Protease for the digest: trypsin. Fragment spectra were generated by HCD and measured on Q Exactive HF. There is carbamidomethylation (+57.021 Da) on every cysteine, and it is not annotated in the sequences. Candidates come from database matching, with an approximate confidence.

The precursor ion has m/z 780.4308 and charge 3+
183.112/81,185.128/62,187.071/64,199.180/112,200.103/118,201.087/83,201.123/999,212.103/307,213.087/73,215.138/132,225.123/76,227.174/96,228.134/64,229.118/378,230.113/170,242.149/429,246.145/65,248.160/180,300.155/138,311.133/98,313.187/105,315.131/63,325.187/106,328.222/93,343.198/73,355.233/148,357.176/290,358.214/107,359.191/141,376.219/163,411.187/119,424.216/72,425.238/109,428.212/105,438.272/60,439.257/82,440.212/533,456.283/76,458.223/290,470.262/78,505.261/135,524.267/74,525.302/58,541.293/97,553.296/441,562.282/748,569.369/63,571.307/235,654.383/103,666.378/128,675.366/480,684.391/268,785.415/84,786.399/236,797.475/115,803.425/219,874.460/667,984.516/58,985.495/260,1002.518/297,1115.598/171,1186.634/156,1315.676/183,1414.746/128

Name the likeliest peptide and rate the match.
  DIQTLILQVEALQAQLGEQTK (prob. 99%)

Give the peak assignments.
201.123 a2
562.282 y5
874.460 y8
440.212 b4-H2O
675.366 y6
553.296 b5-H2O
242.149 internal-IQ
229.118 b2
212.103 internal-QT-H2O
1002.518 y9
357.176 b3
458.223 b4
684.391 b6
985.495 y9-NH3
786.399 y7-NH3
571.307 b5
803.425 y7
1315.676 y12
248.160 y2
1115.598 y10
230.113 internal-QT
376.219 y3
1186.634 y11
355.233 internal-ILQ
359.191 y3-NH3
300.155 internal-VEA
505.261 y4
215.138 internal-TL
1414.746 y13
666.378 b6-H2O
200.103 internal-QA
797.475 b7
199.180 internal-LI-CO
325.187 internal-IQT-H2O
428.212 internal-QVEA
313.187 internal-ALQ
227.174 internal-LI
328.222 internal-TLI
785.415 y7-H2O
201.087 internal-EA
470.262 internal-LQVE
456.283 internal-IQTL
343.198 internal-IQT
228.134 internal-QV
187.071 internal-GE
315.131 internal-GEQ
185.128 internal-AL
984.516 y9-H2O

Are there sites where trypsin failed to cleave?
Zero.

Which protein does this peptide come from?
Coiled-coil domain-containing protein 77 (CCDC77, Q9BR77, Homo sapiens), residues 217 to 237.

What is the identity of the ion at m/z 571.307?
m/z 571.307 corresponds to b5, i.e. the first 5 residues (DIQTL), charge 1+.